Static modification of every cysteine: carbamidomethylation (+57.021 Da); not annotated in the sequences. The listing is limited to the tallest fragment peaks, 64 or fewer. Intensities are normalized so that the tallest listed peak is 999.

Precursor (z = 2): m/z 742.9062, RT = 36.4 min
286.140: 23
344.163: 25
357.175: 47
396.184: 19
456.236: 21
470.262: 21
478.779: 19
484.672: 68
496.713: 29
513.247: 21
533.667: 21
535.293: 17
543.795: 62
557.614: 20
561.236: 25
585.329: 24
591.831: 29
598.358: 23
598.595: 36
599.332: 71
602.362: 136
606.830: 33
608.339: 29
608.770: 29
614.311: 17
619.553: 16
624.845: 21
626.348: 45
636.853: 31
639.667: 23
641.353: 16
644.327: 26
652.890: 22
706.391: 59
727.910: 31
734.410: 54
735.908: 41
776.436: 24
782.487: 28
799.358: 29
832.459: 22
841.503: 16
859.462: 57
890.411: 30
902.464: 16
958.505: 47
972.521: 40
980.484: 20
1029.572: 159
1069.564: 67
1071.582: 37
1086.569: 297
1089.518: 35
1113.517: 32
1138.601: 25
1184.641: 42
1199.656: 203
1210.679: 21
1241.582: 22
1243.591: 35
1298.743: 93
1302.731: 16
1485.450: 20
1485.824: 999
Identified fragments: 1086.569 [y10]; 1199.656 [y11]; 1029.572 [y9]; 602.362 [y5]; 1298.743 [y12]; 1069.564 [y10-NH3]; 543.795 [y10^2]; 859.462 [y7]; 357.175 [int EQV]; 626.348 [b7]; 591.831 [y11-NH3^2]; 608.339 [b7-H2O]; 1138.601 [b11]; 585.329 [y5-NH3]; 598.358 [a7]; 286.140 [b3]; 470.262 [int IEQV]; 535.293 [y10-NH3^2]; 641.353 [y12-NH3^2]
Possible peptides:
- GEVLGGIEQVRAEK (confident)
Mods: none | Elemental formula: C63H109N19O22 | Backbone bonds with an ion: 7 of 13 | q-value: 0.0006

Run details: Proteolytic enzyme: trypsin. The mass spectrometer used for acquisition was timsTOF Pro.